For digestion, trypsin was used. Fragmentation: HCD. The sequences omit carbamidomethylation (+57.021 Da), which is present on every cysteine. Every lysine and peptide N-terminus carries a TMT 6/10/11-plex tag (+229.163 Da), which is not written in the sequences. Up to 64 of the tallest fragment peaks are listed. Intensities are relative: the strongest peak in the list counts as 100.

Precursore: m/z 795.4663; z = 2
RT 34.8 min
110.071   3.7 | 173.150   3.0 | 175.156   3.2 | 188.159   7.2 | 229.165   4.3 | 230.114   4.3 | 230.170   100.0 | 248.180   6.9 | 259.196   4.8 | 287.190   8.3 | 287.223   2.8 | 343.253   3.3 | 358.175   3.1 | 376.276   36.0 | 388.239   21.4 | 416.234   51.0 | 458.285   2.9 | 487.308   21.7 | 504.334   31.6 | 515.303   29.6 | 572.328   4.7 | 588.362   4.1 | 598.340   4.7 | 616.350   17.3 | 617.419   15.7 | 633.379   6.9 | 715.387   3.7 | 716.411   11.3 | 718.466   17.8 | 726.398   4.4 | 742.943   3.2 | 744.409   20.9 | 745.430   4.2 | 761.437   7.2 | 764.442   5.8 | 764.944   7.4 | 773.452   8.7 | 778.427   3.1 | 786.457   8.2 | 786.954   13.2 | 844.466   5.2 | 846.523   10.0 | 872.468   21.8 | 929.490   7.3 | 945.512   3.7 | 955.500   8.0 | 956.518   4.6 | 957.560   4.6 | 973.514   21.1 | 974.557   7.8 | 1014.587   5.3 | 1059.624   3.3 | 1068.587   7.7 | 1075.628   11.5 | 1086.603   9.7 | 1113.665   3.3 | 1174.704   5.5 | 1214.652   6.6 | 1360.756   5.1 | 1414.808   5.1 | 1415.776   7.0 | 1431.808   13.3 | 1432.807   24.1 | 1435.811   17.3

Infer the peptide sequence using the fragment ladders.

Converting the precursor at m/z 795.4663 (2+) to neutral mass gives 1588.918 Da.

Reading from the C-terminal end, the y series starts at water plus a proton (19.018):
y1 376.276: +357.258 = K(+229.16)
y2 504.334: +128.058 = Q
y3 617.419: +113.085 = L/I
y4 718.466: +101.047 = T
y5 846.523: +128.057 = Q
y7 1075.628: +229.105 = perhaps Q + T (order unknown)
y8 1174.704: +99.076 = V
Beyond the last y ion, up to the whole peptide (MH+): 415.22 = perhaps A + D, or E + G, after taking off the terminal +229.16 (order unknown)

b ions, from the N-terminus, starting at a proton (1.007):
b1 287.190: +286.183 = G with the terminal +229.16
b2 416.234: +129.044 = E
b3 515.303: +99.069 = V
b4 616.350: +101.047 = T
b5 744.409: +128.059 = Q
b6 872.468: +128.059 = Q
b7 973.514: +101.046 = T
b8 1086.603: +113.089 = L/I
b9 1214.652: +128.049 = Q
Beyond the last b ion, up to the whole peptide (MH+, less water): 357.26 = K(+229.16)

This spectrum was matched to GEVTQQTIQK, which has a computed mass of 1588.919 Da. Telling L from I takes more than these masses.

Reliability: 0.99
Fragment assignments: 376.276 is y1, 504.334 is y2, 617.419 is y3, 718.466 is y4, 846.523 is y5, 1075.628 is y7, 1174.704 is y8, 287.190 is b1, 416.234 is b2, 515.303 is b3, 616.350 is b4, 744.409 is b5, 872.468 is b6, 973.514 is b7, 1086.603 is b8, 1214.652 is b9, 957.560 is y6-17, 598.340 is b4-18, 726.398 is b5-18, 955.500 is b7-18, 1068.587 is b8-18, 259.196 is a1, 388.239 is a2, 487.308 is a3, 716.411 is a5, 786.457 is precursor-18^2+, 786.954 is precursor-17^2+, 230.114 is TQ internal, 230.170 is cleaved tag